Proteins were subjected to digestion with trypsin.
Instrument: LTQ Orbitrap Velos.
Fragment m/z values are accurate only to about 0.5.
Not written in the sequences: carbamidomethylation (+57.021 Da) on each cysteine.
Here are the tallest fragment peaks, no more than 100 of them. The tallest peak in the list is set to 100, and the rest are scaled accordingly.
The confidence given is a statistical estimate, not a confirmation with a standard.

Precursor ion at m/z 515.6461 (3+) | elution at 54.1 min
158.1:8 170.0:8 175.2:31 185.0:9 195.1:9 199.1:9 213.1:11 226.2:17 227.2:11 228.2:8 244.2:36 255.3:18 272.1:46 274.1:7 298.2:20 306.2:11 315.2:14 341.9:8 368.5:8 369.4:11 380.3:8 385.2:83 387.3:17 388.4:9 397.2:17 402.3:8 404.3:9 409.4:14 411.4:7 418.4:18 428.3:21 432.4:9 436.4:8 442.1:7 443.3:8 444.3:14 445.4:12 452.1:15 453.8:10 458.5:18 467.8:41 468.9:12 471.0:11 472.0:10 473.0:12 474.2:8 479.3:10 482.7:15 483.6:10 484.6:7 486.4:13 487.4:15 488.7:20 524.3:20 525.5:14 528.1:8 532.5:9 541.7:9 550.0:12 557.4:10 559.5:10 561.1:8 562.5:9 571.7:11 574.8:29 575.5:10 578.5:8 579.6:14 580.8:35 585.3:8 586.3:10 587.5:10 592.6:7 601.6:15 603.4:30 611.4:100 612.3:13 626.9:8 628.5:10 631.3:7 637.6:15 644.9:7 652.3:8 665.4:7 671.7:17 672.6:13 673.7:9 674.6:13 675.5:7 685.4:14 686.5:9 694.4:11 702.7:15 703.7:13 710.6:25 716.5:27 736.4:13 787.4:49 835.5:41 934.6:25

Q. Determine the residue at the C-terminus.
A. R = arginine.

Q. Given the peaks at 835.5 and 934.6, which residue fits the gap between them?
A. They sit 99.1 apart, and that matches valine (V) (residue mass 99.1).

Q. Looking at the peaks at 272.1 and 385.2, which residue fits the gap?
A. The spacing comes out at 113.1. That corresponds to leucine or isoleucine (L/I), residue mass 113.1.

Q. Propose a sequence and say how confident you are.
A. ALHQSAGAVVIILPR 99%

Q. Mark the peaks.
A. 611.4 = y5, 385.2 = y3, 272.1 = y2, 467.8 = b10++, 835.5 = b9, 580.8 = b12++, 175.2 = y1, 934.6 = b10, 710.6 = y6, 524.3 = b11++, 418.4 = b9++, 637.6 = b13++, 736.4 = b8, 612.3 = y5 13C, 185.0 = b2, 158.1 = y1-NH3, 665.4 = b7

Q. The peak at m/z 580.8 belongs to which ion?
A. The ion at m/z 580.8 is b12++, corresponding to the first 12 residues (ALHQSAGAVVII), charge 2+.

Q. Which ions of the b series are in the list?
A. b2, b7, b8, b9, b10, b11, b12 and b13.

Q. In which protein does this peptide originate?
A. Nicalin (NCLN, A0AC11E7Z1), residues 100 to 114 (not unique: other genes encoding it, 1).

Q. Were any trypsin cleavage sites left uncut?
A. There are none.